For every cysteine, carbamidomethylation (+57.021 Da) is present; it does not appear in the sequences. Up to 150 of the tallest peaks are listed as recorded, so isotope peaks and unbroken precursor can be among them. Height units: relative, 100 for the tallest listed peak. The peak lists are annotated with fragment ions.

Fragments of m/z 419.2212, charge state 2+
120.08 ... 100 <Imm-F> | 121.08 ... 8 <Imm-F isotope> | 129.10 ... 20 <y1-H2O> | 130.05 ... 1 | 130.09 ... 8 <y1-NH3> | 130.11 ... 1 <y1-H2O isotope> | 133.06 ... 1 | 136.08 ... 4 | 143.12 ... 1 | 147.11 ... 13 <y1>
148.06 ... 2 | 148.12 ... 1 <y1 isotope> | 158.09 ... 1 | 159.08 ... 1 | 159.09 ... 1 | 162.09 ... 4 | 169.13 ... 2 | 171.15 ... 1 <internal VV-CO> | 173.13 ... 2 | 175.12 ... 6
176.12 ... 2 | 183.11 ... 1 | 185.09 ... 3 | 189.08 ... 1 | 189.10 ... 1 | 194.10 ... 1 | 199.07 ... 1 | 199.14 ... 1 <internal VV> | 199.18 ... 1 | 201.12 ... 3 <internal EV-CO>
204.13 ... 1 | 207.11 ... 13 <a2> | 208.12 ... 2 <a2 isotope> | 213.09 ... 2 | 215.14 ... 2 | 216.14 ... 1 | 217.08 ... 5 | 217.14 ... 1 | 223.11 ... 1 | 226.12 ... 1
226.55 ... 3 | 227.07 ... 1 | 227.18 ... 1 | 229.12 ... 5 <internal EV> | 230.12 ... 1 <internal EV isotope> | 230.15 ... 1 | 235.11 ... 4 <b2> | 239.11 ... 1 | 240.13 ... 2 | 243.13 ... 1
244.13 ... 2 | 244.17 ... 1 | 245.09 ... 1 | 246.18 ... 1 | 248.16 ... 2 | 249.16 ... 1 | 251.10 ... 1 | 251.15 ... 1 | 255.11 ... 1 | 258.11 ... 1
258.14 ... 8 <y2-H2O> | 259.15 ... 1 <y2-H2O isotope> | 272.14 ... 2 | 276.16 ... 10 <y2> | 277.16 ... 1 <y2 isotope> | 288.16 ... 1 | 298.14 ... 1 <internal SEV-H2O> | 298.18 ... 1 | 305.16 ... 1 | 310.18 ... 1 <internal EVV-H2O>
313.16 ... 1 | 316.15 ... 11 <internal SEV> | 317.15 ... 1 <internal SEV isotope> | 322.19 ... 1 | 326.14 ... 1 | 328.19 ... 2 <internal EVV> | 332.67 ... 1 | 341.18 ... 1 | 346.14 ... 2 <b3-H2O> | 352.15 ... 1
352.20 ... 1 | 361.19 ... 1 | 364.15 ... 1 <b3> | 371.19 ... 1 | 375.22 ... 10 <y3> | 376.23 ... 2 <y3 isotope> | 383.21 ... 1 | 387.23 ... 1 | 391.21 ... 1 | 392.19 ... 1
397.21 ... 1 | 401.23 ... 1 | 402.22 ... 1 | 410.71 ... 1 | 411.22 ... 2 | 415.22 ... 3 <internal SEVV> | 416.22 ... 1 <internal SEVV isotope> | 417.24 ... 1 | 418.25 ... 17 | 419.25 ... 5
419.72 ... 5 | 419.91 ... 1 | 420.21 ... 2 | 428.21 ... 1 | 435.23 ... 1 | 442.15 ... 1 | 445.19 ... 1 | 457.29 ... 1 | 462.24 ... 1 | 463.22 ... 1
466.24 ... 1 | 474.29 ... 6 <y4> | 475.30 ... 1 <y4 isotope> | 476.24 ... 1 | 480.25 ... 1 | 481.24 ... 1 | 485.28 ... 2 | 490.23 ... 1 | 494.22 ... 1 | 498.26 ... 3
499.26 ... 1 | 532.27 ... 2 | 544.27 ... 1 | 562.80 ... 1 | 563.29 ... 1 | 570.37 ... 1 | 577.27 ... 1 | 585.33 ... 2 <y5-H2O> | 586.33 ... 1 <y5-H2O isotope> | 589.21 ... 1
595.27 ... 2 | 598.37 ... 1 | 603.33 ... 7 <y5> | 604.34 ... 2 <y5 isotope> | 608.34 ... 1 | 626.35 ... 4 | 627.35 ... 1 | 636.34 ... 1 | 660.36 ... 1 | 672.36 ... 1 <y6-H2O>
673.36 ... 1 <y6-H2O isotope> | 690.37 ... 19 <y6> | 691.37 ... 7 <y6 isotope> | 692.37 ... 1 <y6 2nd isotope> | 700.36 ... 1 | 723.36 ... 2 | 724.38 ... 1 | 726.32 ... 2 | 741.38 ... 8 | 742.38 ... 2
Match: FSEVVEK
Assignment confidence: confident
Modified residues: none | Explained intensity: 64% | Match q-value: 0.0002 | From protein: ATPase involved in chromosome partitioning (Ferpe_0177, H9U9Y5) | Position in protein: 198-204 | Observed mass: 836.428 Da | Residues whose order the peaks leave open: none

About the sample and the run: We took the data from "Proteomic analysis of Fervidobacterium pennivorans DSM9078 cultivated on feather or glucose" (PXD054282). Organism: Fervidobacterium pennivorans DSM 9078. Sample conditions: strain: DSM 9078; genome: CP003260. Proteolytic enzyme: trypsin. The mass spectrometer was Orbitrap Exploris 480.